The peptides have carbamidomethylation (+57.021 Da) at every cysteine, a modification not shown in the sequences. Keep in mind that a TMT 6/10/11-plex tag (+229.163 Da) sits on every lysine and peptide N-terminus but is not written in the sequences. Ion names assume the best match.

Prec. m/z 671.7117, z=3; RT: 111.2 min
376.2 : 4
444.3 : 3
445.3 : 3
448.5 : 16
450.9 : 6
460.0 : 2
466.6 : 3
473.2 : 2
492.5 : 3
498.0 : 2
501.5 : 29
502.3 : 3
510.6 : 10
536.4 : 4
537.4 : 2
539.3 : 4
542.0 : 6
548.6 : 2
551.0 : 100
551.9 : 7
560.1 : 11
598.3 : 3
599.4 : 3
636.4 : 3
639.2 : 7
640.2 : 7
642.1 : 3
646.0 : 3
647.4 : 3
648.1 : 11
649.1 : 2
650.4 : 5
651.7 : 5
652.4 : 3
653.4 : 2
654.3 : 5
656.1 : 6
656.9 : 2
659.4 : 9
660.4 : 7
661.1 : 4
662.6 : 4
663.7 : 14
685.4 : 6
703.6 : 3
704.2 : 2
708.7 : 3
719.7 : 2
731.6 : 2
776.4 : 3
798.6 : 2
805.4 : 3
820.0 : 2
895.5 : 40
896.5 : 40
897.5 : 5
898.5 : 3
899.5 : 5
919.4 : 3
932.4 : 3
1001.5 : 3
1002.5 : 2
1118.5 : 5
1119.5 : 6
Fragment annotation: 598.3: y5, 685.4: y6 +S, 798.6: y7 +L, 895.5: y8 +P, 448.5: y8++, 648.1: y12++, 647.4: b4, 805.4: b6 +AS, 510.6: b8++ +LT, 1118.5: b9 +V, 560.1: b9++, 551.0: b9-H2O++, 501.5: y4 or b8-H2O++
Peptide call: SDSQASLTVPLSPQVVR
Chance of being right: 99%
Modified residues: only the fixed ones; Molecular formula: C84[13C]4H150N23[15N]O29; Matched intensity: 50%; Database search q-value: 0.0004; Organism: Homo sapiens; Observed mass: 2012.113 Da; Residues the ladder does not order: S1-Q4, L7-T8, P13-R17

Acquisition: Sample species: Homo sapiens. Experimental condition: run type: fraction series; strain: Jurkat; material: cells; health: T-cell acute lymphoblastic leukemia cell line; time: 4 hours; tmt channels: vehicle (DMSO) x3, ALV1 1 µM, ALV2 1 µM; fraction: 1. The protease here was trypsin. MS2 spectra: CID, acquired on Orbitrap Fusion Lumos. Low-resolution MS/MS; allow 0.5 m/z on fragment masses.